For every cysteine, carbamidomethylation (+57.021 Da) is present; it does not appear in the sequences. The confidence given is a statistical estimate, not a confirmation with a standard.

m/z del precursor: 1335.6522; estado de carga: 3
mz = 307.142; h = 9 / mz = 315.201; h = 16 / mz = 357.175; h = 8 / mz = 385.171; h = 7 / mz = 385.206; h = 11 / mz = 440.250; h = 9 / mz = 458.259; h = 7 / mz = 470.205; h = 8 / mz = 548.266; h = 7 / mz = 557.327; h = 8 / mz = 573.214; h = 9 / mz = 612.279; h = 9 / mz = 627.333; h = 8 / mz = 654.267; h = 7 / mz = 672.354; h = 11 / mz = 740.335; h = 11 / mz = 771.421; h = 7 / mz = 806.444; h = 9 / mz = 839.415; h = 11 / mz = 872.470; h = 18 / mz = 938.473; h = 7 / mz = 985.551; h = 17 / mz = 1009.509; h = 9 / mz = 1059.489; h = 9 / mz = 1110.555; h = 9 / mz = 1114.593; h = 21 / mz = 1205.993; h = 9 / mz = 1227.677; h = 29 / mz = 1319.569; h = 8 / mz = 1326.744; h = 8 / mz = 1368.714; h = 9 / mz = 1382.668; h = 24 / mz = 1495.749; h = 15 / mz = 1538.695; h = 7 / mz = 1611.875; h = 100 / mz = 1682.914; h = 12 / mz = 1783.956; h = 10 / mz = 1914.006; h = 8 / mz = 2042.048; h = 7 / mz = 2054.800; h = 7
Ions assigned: y3 (315.201); int(TAPS) (357.175); int(PSAE) (385.171); int(PSTV) (385.206); b5-18 (440.250); b5 (458.259); y5 (557.327); int(PSTVIE) (627.333); y6 (672.354); y7 (771.421); y15^2 (806.444); y8 (872.470); y9 (985.551); b11-18 (1059.489); y10 (1114.593); y11 (1227.677); b13-18 (1319.569); y12 (1326.744); y15 (1611.875); y16 (1682.914); y17 (1783.956); y19 (2042.048)
Interpretation: TISGVSQSSETMESINGPSAEETAPSTVIELTVDELAPK
Match confidence: good
Modifications: none | Molecular formula: C168H278N42O68S | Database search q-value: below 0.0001 | From protein: Neurobeachin (LRBA, A0A671U652) | Order taken from the database: T1-V5, S6-A20, P25-T27, E35-L36, A37-K39

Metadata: Source organism: Sparus aurata. Experimental condition: material: skin mucus; treatment: hypoxia. The enzyme used for digestion was trypsin. Measurements were performed with Q Exactive as the instrument.